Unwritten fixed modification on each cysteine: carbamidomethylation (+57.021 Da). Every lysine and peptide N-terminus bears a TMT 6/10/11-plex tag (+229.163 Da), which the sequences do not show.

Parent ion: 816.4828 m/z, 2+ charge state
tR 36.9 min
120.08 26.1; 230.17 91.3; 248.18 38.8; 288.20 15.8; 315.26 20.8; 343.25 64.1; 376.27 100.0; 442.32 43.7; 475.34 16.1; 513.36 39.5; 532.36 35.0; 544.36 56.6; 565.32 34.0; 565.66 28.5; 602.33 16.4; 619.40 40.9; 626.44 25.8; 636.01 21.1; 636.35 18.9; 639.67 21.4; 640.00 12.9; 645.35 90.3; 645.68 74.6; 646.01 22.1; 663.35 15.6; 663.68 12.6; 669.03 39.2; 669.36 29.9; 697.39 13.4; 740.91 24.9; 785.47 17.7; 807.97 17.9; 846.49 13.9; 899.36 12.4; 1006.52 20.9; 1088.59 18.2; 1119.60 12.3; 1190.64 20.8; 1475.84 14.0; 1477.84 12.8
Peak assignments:
376.27 y1
544.36 y3
846.49 y6
1006.52 y7
1119.60 y8
1190.64 y9
343.25 b1
442.32 b2
513.36 b3
626.44 b4
1088.59 b8
636.35 y10-H2O²⁺
315.26 a1
807.97 prec-NH3²⁺
230.17 tag ion
Assignment: LVALCSTNPAK
Assignment confidence: confident, 99%
PTMs: only the fixed ones
Formula: C66[13C]8H128N16[15N]2O20S
Theoretical neutral mass: 1630.9482 Da
Mass error: +1.7 ppm
From protein: Dihydropyrimidinase (hydA, A0A6P1ZKE5)
Protein's organism: Oceanidesulfovibrio marinus
Neutral mass: 1630.951 Da
Order not shown by the fragments: S6-N8, P9-A10

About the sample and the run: The sample derives from Oceanidesulfovibrio marinus. Sample details: run type: fraction series; strain: CS1; material: cells. The digest was prepared with trypsin. Fragmentation was carried out by HCD, with Q Exactive Plus as the instrument.